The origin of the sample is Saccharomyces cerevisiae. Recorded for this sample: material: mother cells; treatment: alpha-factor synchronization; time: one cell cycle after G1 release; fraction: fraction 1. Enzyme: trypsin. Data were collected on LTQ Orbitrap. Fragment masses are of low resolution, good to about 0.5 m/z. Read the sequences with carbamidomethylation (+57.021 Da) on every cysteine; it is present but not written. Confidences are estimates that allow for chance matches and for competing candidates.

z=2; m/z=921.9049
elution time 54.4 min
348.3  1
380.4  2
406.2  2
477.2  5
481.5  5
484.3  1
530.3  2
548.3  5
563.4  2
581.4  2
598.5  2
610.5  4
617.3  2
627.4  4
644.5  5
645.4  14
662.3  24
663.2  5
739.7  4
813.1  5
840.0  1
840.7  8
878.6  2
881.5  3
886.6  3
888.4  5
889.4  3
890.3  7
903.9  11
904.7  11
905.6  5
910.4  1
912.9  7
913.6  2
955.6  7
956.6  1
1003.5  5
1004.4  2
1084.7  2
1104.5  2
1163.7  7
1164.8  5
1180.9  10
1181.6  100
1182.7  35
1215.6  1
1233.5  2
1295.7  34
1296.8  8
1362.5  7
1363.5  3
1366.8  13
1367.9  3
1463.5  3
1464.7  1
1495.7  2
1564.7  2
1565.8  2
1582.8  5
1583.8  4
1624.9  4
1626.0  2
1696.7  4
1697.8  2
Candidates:
- AM(+15.99)EEANPEDTEETLNK(+6.02) (prob. 0.99)
Modifications: oxidation on M2 and a heavy SILAC label on K16
Error: +1.1 ppm
Matched intensity: 77%
Backbone bonds with an ion: 12 of 15
Organism: Saccharomyces cerevisiae
Measured neutral mass: 1841.795 Da
Fragment assignments:
* 380.4 = y3
* 481.5 = y4
* 610.5 = y5
* 840.7 = y7
* 955.6 = y8
* 1181.6 = y10
* 1295.7 = y11
* 1366.8 = y12
* 1495.7 = y13
* 1624.9 = y14
* 813.1 = y14++
* 886.6 = y15++
* 477.2 = b4
* 548.3 = b5
* 662.3 = b6
* 888.4 = b8
* 1003.5 = b9
* 1104.5 = b10
* 1362.5 = b12
* 1463.5 = b13
* 1163.7 = y10-H2O
* 530.3 = b5-H2O
* 645.4 = b6-NH3
* 1215.6 = b11-H2O
* 912.9 = prec-H2O++
* 663.2 = b6 M+1
* 889.4 = b8 M+1
* 956.6 = y8 M+1
* 1004.4 = b9 M+1
* 1164.8 = y10-H2O M+1
* 1182.7 = y10 M+1
* 1296.8 = y11 M+1
* 1363.5 = b12 M+1
* 1367.9 = y12 M+1
* 1626.0 = y14 M+1